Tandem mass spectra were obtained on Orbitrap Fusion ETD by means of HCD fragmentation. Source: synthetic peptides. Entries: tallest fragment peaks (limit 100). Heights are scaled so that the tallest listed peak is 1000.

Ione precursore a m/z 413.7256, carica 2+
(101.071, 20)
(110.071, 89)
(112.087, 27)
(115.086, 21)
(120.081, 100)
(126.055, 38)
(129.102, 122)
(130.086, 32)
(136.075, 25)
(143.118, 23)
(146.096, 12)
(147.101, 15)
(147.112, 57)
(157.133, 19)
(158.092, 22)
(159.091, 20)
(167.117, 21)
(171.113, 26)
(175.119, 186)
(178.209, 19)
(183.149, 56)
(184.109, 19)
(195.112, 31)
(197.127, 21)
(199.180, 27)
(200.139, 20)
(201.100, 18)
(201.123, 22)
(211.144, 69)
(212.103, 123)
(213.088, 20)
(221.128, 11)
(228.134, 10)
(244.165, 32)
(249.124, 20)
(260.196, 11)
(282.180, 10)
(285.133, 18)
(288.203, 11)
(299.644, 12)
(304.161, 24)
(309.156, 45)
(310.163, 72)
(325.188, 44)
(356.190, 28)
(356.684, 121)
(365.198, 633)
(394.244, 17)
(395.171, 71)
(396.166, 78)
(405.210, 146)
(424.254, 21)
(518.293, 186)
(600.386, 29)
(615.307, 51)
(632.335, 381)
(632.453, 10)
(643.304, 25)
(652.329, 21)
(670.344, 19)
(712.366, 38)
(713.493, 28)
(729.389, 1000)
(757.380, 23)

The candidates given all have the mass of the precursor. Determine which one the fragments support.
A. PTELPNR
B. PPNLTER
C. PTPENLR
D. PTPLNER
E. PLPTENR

PPNLTER, choice B.

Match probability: 0.99
Peaks accounted for: Imm-R-NH3 (112.087); y1-NH3 (158.092); a2 (167.117); y1 (175.119); internal PN-CO (184.109); b2 (195.112); internal NL-CO (200.139); internal PN (212.103); internal NL (228.134); y2 (304.161); b3 (309.156); internal PNL (325.188); y6-H2O(2+) (356.190); y6-NH3(2+) (356.684); y6(2+) (365.198); y3 (405.210); y4 (518.293); y5-NH3 (615.307); y5 (632.335); b6 (652.329); y6-NH3 (712.366); y6 (729.389)